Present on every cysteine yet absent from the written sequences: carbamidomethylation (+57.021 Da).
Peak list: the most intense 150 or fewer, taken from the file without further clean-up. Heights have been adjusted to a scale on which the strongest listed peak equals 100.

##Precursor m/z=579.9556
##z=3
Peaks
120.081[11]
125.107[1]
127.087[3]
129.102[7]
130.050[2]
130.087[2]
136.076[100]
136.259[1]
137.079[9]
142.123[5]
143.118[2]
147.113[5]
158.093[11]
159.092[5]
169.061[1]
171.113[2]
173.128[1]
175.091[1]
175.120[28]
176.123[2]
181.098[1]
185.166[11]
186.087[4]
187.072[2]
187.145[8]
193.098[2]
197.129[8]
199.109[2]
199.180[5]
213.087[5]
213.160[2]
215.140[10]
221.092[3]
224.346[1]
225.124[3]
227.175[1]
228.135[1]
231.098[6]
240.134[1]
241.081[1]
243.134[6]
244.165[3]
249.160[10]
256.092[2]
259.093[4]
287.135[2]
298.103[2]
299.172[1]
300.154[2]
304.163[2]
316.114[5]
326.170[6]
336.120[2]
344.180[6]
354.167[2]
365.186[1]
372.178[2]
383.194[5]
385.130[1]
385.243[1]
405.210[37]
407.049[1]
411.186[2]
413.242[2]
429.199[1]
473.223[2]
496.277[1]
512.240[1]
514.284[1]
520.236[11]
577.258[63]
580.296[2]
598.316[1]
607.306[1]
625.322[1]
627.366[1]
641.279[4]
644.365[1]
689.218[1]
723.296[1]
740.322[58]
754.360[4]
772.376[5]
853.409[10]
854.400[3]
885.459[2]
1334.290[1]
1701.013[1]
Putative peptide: LTELEEGLLYGDTER, firm, 99%
Mods: none
Molecular formula: C75H120N18O29
Calculated mass: 1736.8469 Da
Mass error: -1.1 ppm
Share of listed intensity explained: 79%
Bonds covered: 10 of 14
Residues the ladder does not order: L1-T2, L4-G7
Fragment ions: 175.120 = y_1 +R | 304.163 = y_2 +E | 405.210 = y_3 +T | 520.236 = y_4 +D | 577.258 = y_5 +G | 740.322 = y_6 +Y | 853.409 = y_7 +L | 215.140 = b_2 +LT | 344.180 = b_3 +E | 772.376 = b_7 | 885.459 = b_8 +L | 158.093 = y_1-NH3 | 287.135 = y_2-NH3 | 723.296 = y_6-NH3 | 197.129 = b_2-H2O | 326.170 = b_3-H2O | 754.360 = b_7-H2O | 187.145 = a_2 | 143.118 = internal GL-CO | 169.061 = internal EG-H2O | 171.113 = internal GL | 187.072 = internal EG | 193.098 = internal YG-CO | 199.180 = internal LL-CO | 213.087 = internal TE-H2O | 221.092 = internal YG | 225.124 = internal EL-H2O | 227.175 = internal LL | 231.098 = internal TE | 241.081 = internal EE-H2O | 243.134 = internal EL | 259.093 = internal EE | 298.103 = internal EEG-H2O | 300.154 = internal EGL | 316.114 = internal EEG | 336.120 = internal YGD | 354.167 = internal ELE-H2O | 372.178 = internal ELE | 413.242 = internal EGLL | 429.199 = internal LEEG | 473.223 = internal TELE | 136.076 = immonium Y | 137.079 = immonium Y M+1 | 176.123 = y_1 M+1

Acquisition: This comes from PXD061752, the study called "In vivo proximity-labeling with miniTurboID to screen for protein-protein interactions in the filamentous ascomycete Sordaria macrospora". Organism: Sordaria macrospora. Experimental condition: material: mycelium, biotin affinity-enriched proteins; medium: Biomalt maize medium. Protein digestion was performed with trypsin. Instrument = Q Exactive HF. Fragment peaks have been charge-reduced to 1+ wherever their charge could be determined.